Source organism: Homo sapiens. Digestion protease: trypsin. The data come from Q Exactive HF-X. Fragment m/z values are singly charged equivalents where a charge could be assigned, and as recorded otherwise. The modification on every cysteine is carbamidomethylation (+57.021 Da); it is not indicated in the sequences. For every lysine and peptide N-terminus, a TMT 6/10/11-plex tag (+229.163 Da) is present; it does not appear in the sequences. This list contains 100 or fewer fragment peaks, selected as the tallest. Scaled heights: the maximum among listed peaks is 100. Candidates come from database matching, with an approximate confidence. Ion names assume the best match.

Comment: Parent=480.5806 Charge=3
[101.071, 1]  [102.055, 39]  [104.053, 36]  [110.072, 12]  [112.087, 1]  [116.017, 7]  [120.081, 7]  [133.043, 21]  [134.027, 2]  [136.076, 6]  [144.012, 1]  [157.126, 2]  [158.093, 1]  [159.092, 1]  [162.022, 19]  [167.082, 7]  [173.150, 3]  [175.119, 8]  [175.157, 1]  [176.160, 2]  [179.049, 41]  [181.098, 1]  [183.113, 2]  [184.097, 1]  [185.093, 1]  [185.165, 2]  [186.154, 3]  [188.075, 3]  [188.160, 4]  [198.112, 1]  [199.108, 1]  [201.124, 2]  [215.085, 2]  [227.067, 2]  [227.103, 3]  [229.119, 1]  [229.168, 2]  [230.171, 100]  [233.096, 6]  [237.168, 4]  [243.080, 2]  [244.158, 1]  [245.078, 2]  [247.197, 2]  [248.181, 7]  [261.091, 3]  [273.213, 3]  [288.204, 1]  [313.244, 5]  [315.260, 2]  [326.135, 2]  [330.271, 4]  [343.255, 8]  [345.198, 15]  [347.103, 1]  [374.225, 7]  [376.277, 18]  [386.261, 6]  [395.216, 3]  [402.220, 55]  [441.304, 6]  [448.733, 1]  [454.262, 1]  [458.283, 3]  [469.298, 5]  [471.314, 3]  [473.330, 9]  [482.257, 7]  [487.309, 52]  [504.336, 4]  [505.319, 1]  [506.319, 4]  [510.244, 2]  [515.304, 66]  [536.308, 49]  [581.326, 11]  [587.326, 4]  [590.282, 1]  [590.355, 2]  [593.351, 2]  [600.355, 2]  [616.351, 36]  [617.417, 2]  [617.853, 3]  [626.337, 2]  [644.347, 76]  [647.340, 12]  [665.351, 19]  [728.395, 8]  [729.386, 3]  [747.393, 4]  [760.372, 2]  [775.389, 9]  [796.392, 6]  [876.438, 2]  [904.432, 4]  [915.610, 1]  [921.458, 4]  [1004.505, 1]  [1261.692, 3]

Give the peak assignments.
m/z 179.049: y1 +C
m/z 536.308: y2 +K
m/z 665.351: y3 +E
m/z 796.392: y4 +M
m/z 345.198: b1 +D
m/z 402.220: b2 +G
m/z 515.304: b3 +L
m/z 644.347: b4 +E
m/z 775.389: b5 +M
m/z 904.432: b6 +E
m/z 1261.692: b7 +K
m/z 647.340: y3-H2O
m/z 626.337: b4-H2O
m/z 374.225: a2
m/z 487.309: a3
m/z 616.351: a4
m/z 747.393: a5
m/z 876.438: a6
m/z 233.096: internal-EM-CO
m/z 243.080: internal-EM-H2O
m/z 261.091: internal-EM
m/z 102.055: Imm-E
m/z 104.053: Imm-M
m/z 133.043: Imm-C(cam)
m/z 230.171: whole tag

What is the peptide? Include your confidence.
DGLEMEKC
Match confidence: almost certain
Competing matches: none found

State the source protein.
Translationally-controlled tumor protein (TPT1, P13693), residues 165 to 172.

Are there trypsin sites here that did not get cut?
1 skipped, after K7.

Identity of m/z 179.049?
m/z 179.049 is due to y1, that is, the last residue (C), charge 1+.

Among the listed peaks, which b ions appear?
b1, b2, b3, b4, b5, b6 and b7.